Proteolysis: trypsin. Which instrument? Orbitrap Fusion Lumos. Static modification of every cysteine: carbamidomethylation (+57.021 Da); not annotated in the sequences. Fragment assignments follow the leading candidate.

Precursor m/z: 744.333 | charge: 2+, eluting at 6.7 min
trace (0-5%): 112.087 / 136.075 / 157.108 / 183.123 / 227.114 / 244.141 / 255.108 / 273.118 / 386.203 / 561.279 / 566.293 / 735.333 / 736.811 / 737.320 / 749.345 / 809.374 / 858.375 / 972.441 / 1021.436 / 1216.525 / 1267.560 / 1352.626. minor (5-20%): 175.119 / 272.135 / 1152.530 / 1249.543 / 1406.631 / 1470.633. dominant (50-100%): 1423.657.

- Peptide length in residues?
  The peptide has 11 residues.

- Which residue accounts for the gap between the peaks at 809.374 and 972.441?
  The gap amounts to 163.067; the matching residue is tyrosine (Y) at residue mass 163.063.

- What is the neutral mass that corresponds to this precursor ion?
  The m/z less the proton mass (1.00728), all multiplied by 2, is 1486.651 Da.

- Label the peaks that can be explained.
  imm(R-NH3) = 112.087 | imm(Y) = 136.075 | y1-H2O = 157.108 | y1 = 175.119 | a2 = 244.141 | b2-NH3 = 255.108 | b2 = 272.135 | y2-NH3 = 273.118 | y3-NH3 = 386.203 | y4 = 566.293 | precursor-H2O++ = 735.333 | y6 = 809.374 | b7-CH4SO = 858.375 | y7 = 972.441 | b8-CH4SO = 1021.436 | y9-CH4SO = 1152.530 | y9 = 1216.525 | b10-CH4SO = 1249.543 | y10-CH4SO = 1267.560

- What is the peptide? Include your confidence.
  RDPM(ox)YNEYLDR (confidence 99%)